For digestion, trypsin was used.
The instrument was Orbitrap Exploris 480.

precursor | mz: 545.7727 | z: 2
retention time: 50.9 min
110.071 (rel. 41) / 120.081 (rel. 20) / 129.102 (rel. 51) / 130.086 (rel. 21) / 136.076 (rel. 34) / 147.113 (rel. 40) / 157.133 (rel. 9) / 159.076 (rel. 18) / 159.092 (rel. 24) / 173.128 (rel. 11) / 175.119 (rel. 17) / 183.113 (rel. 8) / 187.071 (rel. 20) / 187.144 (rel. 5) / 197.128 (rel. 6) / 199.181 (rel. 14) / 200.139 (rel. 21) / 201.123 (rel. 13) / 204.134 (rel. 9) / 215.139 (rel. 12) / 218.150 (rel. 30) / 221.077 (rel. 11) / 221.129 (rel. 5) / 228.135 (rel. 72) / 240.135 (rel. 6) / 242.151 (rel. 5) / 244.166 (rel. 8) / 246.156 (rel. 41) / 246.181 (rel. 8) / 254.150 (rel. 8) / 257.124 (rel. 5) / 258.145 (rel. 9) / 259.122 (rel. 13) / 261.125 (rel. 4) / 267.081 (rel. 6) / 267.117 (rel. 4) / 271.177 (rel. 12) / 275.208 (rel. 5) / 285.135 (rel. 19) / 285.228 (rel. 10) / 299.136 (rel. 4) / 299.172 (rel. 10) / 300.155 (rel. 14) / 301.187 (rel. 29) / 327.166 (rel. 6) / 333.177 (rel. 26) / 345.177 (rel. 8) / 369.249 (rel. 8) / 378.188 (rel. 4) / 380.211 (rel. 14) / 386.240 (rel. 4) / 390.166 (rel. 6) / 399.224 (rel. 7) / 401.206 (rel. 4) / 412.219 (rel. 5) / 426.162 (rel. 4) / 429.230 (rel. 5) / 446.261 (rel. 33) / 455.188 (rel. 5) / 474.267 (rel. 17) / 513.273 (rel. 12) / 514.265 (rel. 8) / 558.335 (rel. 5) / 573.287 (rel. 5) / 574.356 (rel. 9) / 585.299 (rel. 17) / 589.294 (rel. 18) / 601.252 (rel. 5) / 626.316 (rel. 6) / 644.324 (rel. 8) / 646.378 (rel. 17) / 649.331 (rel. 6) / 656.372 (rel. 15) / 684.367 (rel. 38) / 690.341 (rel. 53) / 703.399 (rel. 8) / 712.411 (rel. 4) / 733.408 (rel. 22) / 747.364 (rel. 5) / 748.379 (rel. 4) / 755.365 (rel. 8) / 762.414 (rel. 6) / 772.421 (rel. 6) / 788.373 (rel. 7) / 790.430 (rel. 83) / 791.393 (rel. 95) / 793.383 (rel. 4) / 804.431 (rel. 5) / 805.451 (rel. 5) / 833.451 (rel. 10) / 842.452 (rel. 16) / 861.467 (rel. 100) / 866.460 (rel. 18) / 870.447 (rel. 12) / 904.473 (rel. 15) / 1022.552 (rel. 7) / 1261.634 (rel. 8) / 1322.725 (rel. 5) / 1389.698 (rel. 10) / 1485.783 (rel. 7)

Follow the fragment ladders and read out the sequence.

The 2+ precursor at m/z 545.7727 corresponds to a neutral mass of 1089.531 Da.

Series: y; read from: C-terminus; start: water plus a proton (19.018):
y1 175.119: +156.101 = R
y2 246.156: +71.037 = A
y4 474.267: +228.111 = a gap consistent with D + L/I, or E + V, or M + P
y5 589.294: +115.027 = D
y6 690.341: +101.047 = T
y7 791.393: +101.052 = T
y8 904.473: +113.080 = L/I
Intact peptide (MH+) less the final y ion: 186.07 = a gap consistent with W, or A + D, or E + G

b ladder (N-terminus first), start = proton (1.007):
b? 187.071: +186.064 = a gap consistent with W, or A + D, or E + G
b? 300.155: +113.084 = L/I
b? 401.206: +101.051 = T

These singly charged ions give only part of the sequence: [186.064]LTTD[228.111]AR. Each L may be isoleucine.

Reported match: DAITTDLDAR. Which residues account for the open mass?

DA accounts for the 186.064 gap (calc. 186.064).
LD accounts for the 228.111 gap (calc. 228.111).
Its calculated mass is 1089.530 Da, and the precursor gives 1089.531.

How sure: 99%
Ion assignments:
* 175.12 = y1
* 246.16 = y2
* 474.27 = y4
* 589.29 = y5
* 690.34 = y6
* 791.39 = y7
* 904.47 = y8
* 187.07 = b2
* 300.16 = b3
* 401.21 = b4
* 159.08 = a2